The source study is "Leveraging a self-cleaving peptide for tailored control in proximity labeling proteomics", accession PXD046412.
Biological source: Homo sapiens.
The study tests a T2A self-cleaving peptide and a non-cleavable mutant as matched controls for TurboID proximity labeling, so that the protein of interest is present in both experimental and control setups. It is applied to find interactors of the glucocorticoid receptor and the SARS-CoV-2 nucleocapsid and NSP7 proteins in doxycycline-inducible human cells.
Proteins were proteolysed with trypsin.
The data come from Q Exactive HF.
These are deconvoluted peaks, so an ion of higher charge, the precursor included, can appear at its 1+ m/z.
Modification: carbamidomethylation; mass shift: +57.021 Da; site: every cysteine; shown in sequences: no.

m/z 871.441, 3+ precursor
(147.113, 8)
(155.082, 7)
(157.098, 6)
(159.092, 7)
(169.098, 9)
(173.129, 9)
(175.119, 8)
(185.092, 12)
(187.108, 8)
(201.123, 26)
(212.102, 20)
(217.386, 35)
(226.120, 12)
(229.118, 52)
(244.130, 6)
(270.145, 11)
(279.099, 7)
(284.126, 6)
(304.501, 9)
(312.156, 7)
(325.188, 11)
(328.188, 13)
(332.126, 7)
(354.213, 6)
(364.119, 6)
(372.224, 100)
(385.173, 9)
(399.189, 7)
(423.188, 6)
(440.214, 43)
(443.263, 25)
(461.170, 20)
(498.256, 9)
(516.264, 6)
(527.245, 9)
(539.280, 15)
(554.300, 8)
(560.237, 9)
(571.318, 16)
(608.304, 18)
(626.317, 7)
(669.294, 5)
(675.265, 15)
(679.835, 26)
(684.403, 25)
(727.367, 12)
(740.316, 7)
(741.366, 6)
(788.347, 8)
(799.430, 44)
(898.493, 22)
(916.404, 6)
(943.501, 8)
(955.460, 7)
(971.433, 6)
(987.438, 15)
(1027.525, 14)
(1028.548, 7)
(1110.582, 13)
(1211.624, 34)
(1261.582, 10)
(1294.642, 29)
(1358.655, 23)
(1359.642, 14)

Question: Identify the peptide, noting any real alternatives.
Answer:
1) VEVTSPNLDVSLPSM[+15.9949]EVDIQAPGAK 99%

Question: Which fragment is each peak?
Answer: {"y1": 147.113, "int PG": 155.082, "int SP-CO": 157.098, "int AP": 169.098, "int SP": 185.092, "int VS": 187.108, "a2": 201.123, "int PN": 212.102, "int APG": 226.120, "b2": 229.118, "int PNL": 325.188, "b3": 328.188, "int PSM[+15.9949]": 332.126, "y4-H2O": 354.213, "int SM[+15.9949]E": 364.119, "y4": 372.224, "int PNLD": 440.214, "y5": 443.263, "int PSM[+15.9949]E": 461.170, "b5-H2O": 498.256, "b5": 516.264, "int PNLDV": 539.280, "y6-NH3": 554.300, "int PSM[+15.9949]EV": 560.237, "y6": 571.318, "int PNLDVS": 626.317, "int PSM[+15.9949]EVD": 675.265, "y13++": 679.835, "y7": 684.403, "b7": 727.367, "y8": 799.430, "y9": 898.493, "y18++": 943.501, "b9": 955.460, "y10": 1027.525, "y11-CH4SO": 1110.582, "y13": 1358.655}